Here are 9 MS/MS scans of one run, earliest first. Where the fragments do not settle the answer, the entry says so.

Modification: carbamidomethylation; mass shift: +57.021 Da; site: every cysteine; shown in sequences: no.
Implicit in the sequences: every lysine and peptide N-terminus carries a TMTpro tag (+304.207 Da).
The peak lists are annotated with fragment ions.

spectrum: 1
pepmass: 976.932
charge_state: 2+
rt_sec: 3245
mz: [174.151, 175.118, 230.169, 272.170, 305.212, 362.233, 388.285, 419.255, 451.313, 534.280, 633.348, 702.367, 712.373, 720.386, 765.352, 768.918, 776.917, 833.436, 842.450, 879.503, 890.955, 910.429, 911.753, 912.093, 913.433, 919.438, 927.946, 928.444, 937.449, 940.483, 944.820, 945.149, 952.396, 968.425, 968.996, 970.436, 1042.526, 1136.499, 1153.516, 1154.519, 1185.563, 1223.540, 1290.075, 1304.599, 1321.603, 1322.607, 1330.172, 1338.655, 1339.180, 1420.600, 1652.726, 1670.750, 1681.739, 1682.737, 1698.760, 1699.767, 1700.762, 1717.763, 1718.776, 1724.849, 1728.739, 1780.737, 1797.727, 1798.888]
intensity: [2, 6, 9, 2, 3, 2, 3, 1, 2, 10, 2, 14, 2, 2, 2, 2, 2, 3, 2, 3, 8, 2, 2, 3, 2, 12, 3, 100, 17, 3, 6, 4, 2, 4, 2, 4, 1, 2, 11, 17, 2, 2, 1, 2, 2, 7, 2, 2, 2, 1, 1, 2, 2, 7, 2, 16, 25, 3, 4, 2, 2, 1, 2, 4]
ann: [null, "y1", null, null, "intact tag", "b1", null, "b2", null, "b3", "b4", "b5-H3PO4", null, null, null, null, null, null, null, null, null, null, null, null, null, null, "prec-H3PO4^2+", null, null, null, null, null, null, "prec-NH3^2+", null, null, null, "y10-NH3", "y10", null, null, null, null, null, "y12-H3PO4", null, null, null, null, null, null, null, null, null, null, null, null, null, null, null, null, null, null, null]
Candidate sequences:
1. GGDVS(+79.97)PSPYSSSSWR	90%

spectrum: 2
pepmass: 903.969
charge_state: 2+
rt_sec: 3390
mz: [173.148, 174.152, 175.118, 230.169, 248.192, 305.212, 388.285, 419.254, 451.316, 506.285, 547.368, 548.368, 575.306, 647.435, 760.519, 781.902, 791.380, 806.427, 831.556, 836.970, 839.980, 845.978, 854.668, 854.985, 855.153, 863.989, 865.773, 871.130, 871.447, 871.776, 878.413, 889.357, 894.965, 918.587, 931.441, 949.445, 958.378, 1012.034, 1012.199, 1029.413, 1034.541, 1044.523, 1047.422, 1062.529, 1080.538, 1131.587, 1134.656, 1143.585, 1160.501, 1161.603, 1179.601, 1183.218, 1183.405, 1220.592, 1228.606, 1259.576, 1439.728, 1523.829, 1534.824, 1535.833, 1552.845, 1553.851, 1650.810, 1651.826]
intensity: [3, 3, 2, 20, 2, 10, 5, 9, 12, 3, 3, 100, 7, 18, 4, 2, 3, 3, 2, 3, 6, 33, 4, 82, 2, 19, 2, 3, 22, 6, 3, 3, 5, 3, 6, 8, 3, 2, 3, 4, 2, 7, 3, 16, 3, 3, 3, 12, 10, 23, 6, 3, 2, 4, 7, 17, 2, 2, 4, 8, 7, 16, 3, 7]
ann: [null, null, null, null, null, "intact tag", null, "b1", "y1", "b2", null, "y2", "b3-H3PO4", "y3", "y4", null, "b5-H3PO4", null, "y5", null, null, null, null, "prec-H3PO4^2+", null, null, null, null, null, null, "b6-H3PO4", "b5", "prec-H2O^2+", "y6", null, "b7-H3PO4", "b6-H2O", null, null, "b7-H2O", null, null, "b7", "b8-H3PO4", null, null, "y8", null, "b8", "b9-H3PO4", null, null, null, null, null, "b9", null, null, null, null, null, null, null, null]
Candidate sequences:
1. NSS(+79.97)SESAIVPK	95%

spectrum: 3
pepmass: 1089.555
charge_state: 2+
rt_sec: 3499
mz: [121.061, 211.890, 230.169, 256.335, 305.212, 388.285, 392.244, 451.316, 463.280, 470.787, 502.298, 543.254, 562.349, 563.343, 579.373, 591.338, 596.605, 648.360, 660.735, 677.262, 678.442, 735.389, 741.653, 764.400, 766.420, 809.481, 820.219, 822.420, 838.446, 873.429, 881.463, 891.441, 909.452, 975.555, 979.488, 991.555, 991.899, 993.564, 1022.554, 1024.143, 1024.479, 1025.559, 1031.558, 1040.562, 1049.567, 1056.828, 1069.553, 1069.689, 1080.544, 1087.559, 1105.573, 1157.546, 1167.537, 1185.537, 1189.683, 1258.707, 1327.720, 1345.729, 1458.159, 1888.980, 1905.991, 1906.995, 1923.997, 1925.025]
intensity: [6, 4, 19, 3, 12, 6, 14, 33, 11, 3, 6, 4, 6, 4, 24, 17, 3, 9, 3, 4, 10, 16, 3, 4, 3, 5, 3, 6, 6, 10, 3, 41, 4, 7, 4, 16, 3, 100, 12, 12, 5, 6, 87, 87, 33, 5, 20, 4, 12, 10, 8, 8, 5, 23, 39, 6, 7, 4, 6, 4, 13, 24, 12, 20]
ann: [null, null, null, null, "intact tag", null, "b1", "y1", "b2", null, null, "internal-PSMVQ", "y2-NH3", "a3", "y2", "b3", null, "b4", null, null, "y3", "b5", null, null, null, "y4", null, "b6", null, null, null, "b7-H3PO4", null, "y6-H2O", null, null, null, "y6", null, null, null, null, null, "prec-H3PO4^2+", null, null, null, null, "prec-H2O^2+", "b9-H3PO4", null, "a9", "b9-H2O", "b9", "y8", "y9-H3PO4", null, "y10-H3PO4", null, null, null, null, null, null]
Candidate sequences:
1. SAQGSSS(+79.97)PVPSMVQK	99%

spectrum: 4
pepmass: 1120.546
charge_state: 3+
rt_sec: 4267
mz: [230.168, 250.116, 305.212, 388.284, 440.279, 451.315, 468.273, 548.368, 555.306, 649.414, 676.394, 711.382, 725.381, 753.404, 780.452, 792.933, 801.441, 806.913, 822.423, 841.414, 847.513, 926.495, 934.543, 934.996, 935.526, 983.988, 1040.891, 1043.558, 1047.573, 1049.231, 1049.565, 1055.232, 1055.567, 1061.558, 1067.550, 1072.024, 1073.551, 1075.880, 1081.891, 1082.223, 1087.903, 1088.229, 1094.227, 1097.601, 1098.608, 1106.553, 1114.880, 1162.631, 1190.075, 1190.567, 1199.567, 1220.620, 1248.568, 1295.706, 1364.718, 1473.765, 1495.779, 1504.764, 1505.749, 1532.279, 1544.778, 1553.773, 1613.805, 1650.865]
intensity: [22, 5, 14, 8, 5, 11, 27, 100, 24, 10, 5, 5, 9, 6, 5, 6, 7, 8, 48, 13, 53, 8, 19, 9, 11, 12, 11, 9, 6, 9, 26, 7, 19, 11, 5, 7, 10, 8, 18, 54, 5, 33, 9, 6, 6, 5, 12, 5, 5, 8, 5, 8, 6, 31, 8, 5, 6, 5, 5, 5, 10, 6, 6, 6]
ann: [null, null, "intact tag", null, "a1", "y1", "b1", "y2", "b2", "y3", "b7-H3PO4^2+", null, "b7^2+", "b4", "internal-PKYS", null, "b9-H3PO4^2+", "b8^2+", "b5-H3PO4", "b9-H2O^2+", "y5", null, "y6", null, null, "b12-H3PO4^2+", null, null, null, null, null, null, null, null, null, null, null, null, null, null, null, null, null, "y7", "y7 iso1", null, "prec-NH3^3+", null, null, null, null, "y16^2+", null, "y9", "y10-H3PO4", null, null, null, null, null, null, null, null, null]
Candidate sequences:
1. YSPTS(+79.97)PKYSPTS(+79.97)PTYSPTTPK	60%
2. YSPTS(+79.97)PKYS(+79.97)PTSPTYSPTTPK	35%

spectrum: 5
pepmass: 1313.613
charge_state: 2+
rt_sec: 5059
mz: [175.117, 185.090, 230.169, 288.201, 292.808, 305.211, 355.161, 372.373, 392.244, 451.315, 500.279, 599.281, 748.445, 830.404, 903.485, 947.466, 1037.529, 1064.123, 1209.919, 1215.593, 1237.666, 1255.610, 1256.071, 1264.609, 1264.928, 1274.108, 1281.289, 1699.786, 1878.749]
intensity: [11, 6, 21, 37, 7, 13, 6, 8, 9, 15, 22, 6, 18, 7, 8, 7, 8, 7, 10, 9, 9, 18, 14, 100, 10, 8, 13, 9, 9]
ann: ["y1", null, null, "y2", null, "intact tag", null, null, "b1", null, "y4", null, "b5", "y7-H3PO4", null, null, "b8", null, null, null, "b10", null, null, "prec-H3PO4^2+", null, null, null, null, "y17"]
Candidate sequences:
1. SASVVSSDSISTSADNFS(+79.97)PDLR	85%

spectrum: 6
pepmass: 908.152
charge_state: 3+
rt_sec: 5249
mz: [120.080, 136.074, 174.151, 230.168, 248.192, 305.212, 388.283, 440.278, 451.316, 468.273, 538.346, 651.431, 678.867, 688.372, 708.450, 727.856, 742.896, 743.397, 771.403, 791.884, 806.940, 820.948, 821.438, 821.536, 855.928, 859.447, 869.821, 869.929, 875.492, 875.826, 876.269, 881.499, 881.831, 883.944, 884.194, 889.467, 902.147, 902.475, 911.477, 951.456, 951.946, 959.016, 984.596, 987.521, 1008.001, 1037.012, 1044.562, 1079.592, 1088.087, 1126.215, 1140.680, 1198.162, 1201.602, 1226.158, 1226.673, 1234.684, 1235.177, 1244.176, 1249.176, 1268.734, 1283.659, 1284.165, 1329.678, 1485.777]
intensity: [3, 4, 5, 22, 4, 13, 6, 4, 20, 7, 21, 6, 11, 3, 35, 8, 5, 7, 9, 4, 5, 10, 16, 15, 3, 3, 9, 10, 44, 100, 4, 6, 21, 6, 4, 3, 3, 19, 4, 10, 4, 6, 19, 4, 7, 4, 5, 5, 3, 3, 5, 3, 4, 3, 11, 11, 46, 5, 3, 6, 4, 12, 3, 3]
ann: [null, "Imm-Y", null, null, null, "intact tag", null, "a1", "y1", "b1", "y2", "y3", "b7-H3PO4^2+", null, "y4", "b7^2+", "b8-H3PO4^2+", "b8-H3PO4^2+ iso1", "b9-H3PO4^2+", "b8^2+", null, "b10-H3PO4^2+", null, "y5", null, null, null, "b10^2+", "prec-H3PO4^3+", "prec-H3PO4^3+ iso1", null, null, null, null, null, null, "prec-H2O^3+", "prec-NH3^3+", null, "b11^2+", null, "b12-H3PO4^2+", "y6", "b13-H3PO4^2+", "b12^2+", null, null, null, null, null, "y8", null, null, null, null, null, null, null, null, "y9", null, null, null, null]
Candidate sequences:
1. YGS(+79.97)KNTDQGVYLGLSK	65%
2. YGSKNT(+79.97)DQGVYLGLSK	35%

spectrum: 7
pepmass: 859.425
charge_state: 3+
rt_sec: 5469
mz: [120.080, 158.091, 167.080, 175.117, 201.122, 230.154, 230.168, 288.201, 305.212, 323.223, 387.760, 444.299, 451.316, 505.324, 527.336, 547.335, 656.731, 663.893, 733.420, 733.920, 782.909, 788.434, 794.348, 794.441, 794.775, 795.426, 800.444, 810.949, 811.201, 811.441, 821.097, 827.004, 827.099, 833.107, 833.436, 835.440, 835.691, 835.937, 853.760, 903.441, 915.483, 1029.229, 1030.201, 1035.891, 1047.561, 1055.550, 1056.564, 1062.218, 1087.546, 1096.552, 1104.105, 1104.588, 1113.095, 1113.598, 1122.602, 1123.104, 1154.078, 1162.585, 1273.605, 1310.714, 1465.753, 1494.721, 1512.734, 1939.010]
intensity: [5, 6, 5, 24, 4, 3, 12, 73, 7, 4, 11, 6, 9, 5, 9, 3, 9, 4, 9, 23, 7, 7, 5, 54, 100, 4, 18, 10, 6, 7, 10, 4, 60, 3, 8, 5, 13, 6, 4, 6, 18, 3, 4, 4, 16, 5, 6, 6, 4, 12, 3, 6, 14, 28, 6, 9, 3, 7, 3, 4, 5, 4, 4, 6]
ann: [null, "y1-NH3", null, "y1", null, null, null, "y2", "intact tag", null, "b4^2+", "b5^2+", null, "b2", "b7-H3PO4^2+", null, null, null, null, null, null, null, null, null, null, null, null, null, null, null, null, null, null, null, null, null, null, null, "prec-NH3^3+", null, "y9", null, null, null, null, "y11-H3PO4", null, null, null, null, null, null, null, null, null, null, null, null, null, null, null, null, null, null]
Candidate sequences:
1. TVIRLPS(+79.97)GSGAAS(+79.97)PTGSAVDIR	80%
2. TVIRLPSGS(+79.97)GAAS(+79.97)PTGSAVDIR	5%

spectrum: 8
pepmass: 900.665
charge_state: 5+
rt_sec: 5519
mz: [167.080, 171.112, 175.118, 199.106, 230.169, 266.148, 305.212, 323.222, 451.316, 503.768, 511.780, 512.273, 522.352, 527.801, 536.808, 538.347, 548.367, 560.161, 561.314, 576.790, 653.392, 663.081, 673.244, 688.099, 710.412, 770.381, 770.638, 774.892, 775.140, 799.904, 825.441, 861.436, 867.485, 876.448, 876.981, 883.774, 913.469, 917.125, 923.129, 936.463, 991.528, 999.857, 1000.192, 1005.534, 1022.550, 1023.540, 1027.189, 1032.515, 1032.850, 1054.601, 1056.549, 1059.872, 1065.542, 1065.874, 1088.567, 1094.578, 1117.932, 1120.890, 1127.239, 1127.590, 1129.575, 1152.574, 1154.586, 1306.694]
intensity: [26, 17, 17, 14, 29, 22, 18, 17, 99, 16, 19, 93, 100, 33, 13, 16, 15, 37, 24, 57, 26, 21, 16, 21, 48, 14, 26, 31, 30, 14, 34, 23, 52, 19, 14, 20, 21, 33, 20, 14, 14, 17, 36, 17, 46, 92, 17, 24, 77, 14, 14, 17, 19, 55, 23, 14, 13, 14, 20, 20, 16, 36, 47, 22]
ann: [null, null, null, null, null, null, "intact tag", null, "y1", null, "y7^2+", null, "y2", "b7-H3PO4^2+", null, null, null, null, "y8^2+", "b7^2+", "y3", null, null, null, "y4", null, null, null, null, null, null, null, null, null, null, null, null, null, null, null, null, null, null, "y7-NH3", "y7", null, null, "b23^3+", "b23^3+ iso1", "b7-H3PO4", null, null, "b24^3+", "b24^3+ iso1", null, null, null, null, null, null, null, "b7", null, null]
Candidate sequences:
1. RRVS(+79.97)GPDPKPGSNCSPAQSVLSEVPSVPTNGMAK	85%

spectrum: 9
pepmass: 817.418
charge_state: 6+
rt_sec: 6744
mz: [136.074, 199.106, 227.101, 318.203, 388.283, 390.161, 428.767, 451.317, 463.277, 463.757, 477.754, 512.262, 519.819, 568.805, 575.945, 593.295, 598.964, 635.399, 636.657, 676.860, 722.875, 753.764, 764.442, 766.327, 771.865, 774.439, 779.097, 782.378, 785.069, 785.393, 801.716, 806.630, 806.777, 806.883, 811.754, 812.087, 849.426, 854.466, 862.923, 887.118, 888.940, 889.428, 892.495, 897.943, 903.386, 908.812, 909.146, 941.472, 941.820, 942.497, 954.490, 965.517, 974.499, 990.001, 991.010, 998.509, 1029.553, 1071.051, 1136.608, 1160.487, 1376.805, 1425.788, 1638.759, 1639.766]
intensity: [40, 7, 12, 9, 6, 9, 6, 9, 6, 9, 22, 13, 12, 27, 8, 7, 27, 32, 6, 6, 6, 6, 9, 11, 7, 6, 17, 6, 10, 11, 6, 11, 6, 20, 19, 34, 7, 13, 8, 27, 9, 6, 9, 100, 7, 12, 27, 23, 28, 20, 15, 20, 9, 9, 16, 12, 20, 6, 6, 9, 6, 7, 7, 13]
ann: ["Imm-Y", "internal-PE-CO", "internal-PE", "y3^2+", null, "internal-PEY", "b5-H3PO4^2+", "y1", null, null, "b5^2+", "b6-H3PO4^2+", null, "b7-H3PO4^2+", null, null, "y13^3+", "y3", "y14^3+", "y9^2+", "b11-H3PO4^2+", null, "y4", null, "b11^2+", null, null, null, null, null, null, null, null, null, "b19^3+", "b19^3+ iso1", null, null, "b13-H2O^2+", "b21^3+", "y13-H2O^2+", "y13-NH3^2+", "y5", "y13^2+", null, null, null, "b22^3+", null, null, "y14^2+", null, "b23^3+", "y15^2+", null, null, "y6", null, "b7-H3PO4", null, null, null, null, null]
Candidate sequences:
1. RLS(+79.97)NVS(+79.97)LPGPGLSVPRPLQPEYVALPSEESHVHQEPSK	90%

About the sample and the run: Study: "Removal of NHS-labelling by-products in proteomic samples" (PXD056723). Organisms in this study: Homo sapiens and Bos taurus. The sample: strain: Expi293; material: cell line tryptic peptides; treatment: pooled quench conditions; extract: phosphopeptide enriched (Zr IMAC); pooled channels: Tris, hydroxylamine, methylamine quench. Proteins were digested with trypsin. The peptide ions were fragmented by HCD; the mass spectrometer was Orbitrap Ascend.